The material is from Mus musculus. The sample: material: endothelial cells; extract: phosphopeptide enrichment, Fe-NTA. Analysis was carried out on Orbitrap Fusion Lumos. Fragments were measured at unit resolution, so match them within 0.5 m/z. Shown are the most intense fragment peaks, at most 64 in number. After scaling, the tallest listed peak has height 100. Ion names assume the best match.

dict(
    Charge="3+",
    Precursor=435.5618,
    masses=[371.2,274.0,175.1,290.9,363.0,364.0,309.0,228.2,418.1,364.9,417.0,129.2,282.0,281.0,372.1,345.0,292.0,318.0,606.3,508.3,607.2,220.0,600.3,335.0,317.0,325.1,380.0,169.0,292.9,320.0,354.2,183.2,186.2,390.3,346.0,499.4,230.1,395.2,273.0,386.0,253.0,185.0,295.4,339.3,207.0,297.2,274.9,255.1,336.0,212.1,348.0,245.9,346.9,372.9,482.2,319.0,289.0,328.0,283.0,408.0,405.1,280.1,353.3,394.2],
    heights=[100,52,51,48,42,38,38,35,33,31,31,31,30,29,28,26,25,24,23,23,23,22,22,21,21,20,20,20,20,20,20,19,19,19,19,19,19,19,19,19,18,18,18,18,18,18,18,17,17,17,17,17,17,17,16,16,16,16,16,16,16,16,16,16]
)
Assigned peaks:
* 175.1 = y1 +R
* 274.0 = y2 +V
* 371.2 = y3 +P
* 499.4 = y4 +Q
* 600.3 = y5 +T
* 228.2 = b2 +KV
* 395.2 = b3 +S(+79.97)
* 606.3 = b5 +PN
* 354.2 = y3-NH3
* 297.2 = b3-H3PO4
* 394.2 = b4-H3PO4
* 508.3 = b5-H3PO4
* 353.3 = b6^2+ or y3-H2O
* 372.1 = y3 isotope
Possible identities:
- KVS(+79.97)PNVTQPVR 98%
Mods: phosphorylation on S3 | Molecular formula: C53H94N17O19P | Monoisotopic mass: 1303.6650 Da | Error: -1.1 ppm | Backbone bonds with an ion: 8 of 10 | From protein: Polynucleotide 5'-hydroxyl-kinase NOL9 (Nol9, Q3TZX8) | Position in protein: 126-136 | Taxon: Mus musculus